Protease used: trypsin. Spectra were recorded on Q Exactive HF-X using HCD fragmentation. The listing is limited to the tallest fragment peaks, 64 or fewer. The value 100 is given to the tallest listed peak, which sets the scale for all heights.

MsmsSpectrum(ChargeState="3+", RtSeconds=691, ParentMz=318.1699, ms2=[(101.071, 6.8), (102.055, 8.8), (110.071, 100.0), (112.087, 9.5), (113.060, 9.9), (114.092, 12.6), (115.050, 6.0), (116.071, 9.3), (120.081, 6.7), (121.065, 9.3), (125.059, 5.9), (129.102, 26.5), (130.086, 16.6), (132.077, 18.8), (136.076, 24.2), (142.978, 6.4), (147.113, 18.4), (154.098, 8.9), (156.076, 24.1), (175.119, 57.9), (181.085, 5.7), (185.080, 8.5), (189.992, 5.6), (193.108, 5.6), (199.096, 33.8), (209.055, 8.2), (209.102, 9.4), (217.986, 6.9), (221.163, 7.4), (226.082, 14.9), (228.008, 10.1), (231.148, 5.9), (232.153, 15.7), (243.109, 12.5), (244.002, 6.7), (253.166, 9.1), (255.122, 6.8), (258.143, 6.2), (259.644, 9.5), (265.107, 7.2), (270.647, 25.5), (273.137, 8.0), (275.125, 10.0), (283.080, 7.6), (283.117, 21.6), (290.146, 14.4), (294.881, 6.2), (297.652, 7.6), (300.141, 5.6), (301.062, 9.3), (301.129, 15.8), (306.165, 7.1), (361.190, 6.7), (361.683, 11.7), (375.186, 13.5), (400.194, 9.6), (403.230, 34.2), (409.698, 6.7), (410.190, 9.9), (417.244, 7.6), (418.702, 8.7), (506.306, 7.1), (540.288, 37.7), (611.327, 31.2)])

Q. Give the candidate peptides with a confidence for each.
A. VNQAHLDR, probability 99%

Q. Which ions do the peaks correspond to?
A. immonium H = 110.071; y1 = 175.119; y4 = 540.288; y3 = 403.230; y5 = 611.327; y4²⁺ = 270.647; y2 = 290.146; y6-NH3²⁺ = 361.683; immonium R-NH3 = 112.087; y7-NH3²⁺ = 418.702; y5-NH3²⁺ = 297.652; y5²⁺ = 306.165; immonium Q = 101.071; y6-H2O²⁺ = 361.190

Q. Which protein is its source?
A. Probable mitochondrial-processing peptidase subunit alpha-1, mitochondrial (MPPalpha1, Q9ZU25), residues 411 to 418 (not unique: other genes encoding it, 2).

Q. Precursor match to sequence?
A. The theoretical value, m/z 318.1702, yields a relative error of -0.8 ppm.